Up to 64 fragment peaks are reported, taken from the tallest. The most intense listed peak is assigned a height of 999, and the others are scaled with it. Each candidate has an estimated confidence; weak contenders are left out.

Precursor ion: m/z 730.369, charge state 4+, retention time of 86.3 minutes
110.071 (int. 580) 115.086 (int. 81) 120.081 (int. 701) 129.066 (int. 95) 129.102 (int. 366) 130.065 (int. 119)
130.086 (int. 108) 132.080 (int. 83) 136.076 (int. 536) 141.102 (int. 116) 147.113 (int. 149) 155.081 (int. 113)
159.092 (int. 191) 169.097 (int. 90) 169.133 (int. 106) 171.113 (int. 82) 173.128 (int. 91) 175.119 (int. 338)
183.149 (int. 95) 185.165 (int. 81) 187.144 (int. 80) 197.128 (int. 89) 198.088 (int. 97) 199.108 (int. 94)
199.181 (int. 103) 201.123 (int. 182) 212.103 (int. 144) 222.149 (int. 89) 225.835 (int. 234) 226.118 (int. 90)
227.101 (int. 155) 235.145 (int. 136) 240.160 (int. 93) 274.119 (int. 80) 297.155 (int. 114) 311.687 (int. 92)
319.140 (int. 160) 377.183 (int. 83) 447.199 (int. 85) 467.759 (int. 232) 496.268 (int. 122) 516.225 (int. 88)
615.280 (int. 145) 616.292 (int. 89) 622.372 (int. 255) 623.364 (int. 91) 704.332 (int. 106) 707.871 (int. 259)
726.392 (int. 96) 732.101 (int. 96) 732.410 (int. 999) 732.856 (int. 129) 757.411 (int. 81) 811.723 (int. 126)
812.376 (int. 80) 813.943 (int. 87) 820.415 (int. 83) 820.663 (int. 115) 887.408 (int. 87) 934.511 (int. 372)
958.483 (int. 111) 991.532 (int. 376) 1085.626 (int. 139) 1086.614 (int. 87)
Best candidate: (carb)-AGFQSVAPSGGAGASGGAGAAAALGPGGTPGPPVR (very low)
Identified fragments: y(1) +R at 175.119, y(6) at 622.372, y(6)^2 at 311.687, y(10) at 934.511, y(10)^2 at 467.759, y(11) +G at 991.532, y(11)^2 at 496.268, b(3) +(carb)-AGF at 319.140, b(4) +Q at 447.199, b(7) +SVA at 704.332, y(12)-18 at 1086.614, b(5)-18 at 516.225, int. GPG at 212.103, Imm-F at 120.081

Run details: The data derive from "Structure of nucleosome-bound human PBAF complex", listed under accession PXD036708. Taxonomy: Homo sapiens. Conditions of this sample: strain: Expi293F; material: purified recombinant PBAF complex bound to acetylated nucleosome; treatment: DSS cross-linking with ADP-BeF3. The proteins underwent trypsin digestion. MS2 spectra: HCD, acquired on Q Exactive.